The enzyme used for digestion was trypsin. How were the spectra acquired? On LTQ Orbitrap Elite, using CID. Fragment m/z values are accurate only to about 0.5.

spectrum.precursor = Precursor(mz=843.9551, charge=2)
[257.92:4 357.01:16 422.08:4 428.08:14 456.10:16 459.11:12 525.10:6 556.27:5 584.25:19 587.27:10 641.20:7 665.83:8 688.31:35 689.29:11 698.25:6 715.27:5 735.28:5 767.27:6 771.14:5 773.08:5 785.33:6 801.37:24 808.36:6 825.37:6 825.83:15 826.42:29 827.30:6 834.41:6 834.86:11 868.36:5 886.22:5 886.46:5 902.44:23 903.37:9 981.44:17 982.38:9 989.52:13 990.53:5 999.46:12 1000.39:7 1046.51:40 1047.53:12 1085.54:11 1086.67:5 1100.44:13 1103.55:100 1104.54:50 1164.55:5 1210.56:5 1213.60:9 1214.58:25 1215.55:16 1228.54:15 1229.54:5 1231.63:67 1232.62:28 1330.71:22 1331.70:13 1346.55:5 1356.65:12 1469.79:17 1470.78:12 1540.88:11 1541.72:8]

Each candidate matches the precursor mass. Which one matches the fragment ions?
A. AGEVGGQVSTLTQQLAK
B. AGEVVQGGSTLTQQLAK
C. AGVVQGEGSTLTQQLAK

Option B, AGEVVQGGSTLTQQLAK.

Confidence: 0.99
Fragment annotation: {"459.11": "y4", "587.27": "y5", "688.31": "y6", "801.37": "y7", "902.44": "y8", "989.52": "y9", "1046.51": "y10", "1103.55": "y11", "1231.63": "y12", "1330.71": "y13", "665.83": "y13++", "715.27": "y14++", "808.36": "y16++", "257.92": "b3", "357.01": "b4", "456.10": "b5", "584.25": "b6", "641.20": "b7", "698.25": "b8", "785.33": "b9", "886.22": "b10", "999.46": "b11", "1100.44": "b12", "1228.54": "b13", "1356.65": "b14", "1469.79": "b15", "1540.88": "b16", "1085.54": "y11-H2O", "1213.60": "y12-H2O", "1214.58": "y12-NH3", "767.27": "b9-H2O", "868.36": "b10-H2O", "981.44": "b11-H2O", "1210.56": "b13-H2O", "556.27": "a6", "834.86": "parent-H2O++", "689.29": "y6 isotope", "903.37": "y8 isotope", "990.53": "y9 isotope", "1000.39": "b11 isotope", "1047.53": "y10 isotope", "1086.67": "y11-H2O isotope", "1104.54": "y11 isotope", "1215.55": "y12-NH3 isotope", "1229.54": "b13 isotope", "1232.62": "y12 isotope", "1331.70": "y13 isotope", "1470.78": "b15 isotope"}